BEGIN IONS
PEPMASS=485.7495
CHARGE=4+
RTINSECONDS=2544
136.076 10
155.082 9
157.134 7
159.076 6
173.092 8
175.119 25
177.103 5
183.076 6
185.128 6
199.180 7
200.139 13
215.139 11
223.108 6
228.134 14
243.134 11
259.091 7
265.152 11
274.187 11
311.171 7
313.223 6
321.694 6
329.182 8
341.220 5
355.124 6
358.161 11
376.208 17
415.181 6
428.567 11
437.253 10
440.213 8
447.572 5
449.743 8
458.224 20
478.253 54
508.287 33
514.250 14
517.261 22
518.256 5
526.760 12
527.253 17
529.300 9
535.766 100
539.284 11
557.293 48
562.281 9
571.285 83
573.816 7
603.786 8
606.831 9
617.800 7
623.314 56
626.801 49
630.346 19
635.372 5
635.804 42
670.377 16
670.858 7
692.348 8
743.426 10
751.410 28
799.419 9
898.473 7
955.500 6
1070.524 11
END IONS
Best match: AKEEVLEAN[+0.9840]GFKDAYVR, very strong
PTMs: deamidation on N9 | Elemental formula: C86H134N22O29 | Explained intensity: 76% | Source protein: Branched-chain-amino-acid aminotransferase (ilvE, A1B595) | Location: 81-97 | Species: Paracoccus denitrificans
Annotated peaks: 535.766 y9++, 571.285 y10++, 623.314 y5, 478.253 y8++, 626.801 y11-H2O++, 557.293 b5, 635.804 y11++, 508.287 y4, 751.410 y6, 175.119 y1, 458.224 b4, 527.253 y9-NH3++, 376.208 y6++, 670.377 b6, 200.139 b2, 526.760 y9-H2O++, 215.139 internal LE-CO, 274.187 y2, 243.134 internal LE, 358.161 internal EEV, 1070.524 y9, 539.284 b5-H2O, 437.253 y3, 136.076 imm Y, 529.300 a5, 562.281 y10-H2O++, 799.419 b7, 449.743 y7++, 692.348 y12++, 329.182 b3, 440.213 b4-H2O, 259.091 internal EE, 311.171 b3-H2O, 898.473 y7, 955.500 y8

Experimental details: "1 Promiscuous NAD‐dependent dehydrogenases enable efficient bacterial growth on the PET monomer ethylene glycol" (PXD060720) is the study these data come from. Species of origin: Paracoccus denitrificans SD1. Experimental condition: material: cells. Proteins were subjected to digestion with trypsin. Spectra from Orbitrap Exploris 480, fragmentation method HCD.